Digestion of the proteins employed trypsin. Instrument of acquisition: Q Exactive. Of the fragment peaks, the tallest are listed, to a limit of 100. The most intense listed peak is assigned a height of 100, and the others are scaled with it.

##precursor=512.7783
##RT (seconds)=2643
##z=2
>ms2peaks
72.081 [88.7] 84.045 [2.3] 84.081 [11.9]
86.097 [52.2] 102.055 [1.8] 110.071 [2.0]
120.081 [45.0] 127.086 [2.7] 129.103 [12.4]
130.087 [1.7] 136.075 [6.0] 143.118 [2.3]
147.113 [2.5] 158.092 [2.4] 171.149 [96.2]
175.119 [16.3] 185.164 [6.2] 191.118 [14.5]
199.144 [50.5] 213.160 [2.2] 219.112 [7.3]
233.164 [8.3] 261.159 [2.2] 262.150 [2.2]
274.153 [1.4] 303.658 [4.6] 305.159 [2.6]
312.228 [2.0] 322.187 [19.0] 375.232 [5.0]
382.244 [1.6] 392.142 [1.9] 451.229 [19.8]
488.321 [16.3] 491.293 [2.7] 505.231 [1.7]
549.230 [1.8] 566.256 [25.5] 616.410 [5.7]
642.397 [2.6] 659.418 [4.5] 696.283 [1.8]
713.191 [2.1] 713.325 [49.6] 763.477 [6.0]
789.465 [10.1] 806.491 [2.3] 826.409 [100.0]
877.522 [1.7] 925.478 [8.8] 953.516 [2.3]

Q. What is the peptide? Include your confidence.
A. VVLFDEFR
Match probability: 99%

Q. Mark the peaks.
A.
y_6 826.409
a_2 171.149
imm. V 72.081
imm. L/I 86.097
b_2 199.144
y_5 713.325
imm. F 120.081
y_4 566.256
y_3 451.229
y_2 322.187
y_1 175.119
y_7 925.478
int. LF-CO 233.164
int. VL-CO 185.164
y_2-NH3 305.159
y_1-NH3 158.092
imm. E-H2O 84.045
int. LF 261.159
int. VL 213.160
b_3 312.228
int. FDE 392.142
y_4-NH3 549.230
imm. E 102.055
int. LFDE 505.231

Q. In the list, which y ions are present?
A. y1, y2, y3, y4, y5, y6 and y7.

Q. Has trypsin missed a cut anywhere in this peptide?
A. The peptide contains none.

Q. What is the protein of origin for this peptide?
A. Phenylalanine--tRNA ligase beta subunit (pheT, A0AAX2RVW6, Burkholderia cepacia), residues 748 to 755 (other genes whose proteins hold it: 1).